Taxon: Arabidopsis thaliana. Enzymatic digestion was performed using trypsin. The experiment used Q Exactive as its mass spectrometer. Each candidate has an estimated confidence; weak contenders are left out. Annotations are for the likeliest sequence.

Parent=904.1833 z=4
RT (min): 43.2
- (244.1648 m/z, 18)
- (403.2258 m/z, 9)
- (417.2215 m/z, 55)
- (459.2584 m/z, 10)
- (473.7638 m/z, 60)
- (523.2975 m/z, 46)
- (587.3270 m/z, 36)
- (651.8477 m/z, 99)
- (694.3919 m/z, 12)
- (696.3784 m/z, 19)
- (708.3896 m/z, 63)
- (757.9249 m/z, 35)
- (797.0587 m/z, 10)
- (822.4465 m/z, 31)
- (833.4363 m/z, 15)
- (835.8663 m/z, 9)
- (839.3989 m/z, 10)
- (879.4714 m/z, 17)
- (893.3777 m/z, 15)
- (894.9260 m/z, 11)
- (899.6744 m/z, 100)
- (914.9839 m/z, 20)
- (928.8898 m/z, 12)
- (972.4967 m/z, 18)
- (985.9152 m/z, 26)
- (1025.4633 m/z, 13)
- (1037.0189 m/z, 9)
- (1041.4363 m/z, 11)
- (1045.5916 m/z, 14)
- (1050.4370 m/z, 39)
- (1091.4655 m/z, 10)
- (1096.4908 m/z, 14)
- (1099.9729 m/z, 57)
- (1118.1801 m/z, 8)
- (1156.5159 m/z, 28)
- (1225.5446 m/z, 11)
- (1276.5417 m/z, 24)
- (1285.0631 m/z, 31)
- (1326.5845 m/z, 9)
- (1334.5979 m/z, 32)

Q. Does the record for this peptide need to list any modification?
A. No modifications to list.

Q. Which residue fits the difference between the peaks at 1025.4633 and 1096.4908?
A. The gap amounts to 71.0275; the matching residue is alanine (A) at residue mass 71.0371.

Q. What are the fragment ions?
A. y2 +PK 244.1648; y4 +SQ 459.2584; y7 +HNE 839.3989; y9 +GE 1025.4633; y10 +A 1096.4908; y11 +E 1225.5446; y12 +T 1326.5845; y15++ +ETN 835.8663; y16++ +D 893.3777; y17++ +A 928.8898; y18++ +N 985.9152; y19++ +E 1050.4370; y20++ +V 1099.9729; y21++ +I 1156.5159; y23++ +QE 1285.0631; y24++ +V 1334.5979; b6 696.3784; b7 +H 833.4363; b7++ 417.2215; b8++ +L 473.7638; b9 +V 1045.5916; b9++ 523.2975; b10++ +Q 587.3270; b11++ +E 651.8477; b12++ +I 708.3896; b13++ +V 757.9249; b14++ +E 822.4465; b15++ +N 879.4714; b16++ +A 914.9839; b17++ +D 972.4967; b18++ +E 1037.0189; b21+++ +TNT 797.0587; y19-H2O++ 1041.4363; y20-NH3++ 1091.4655; y23-NH3++ 1276.5417; prec-H2O++++ 899.6744

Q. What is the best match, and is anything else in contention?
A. RNPTINHLVQEIVENADETNTEAGEHNESQPK
Match confidence: 99%

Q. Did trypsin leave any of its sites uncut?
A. Number missed: 1, directly after R1.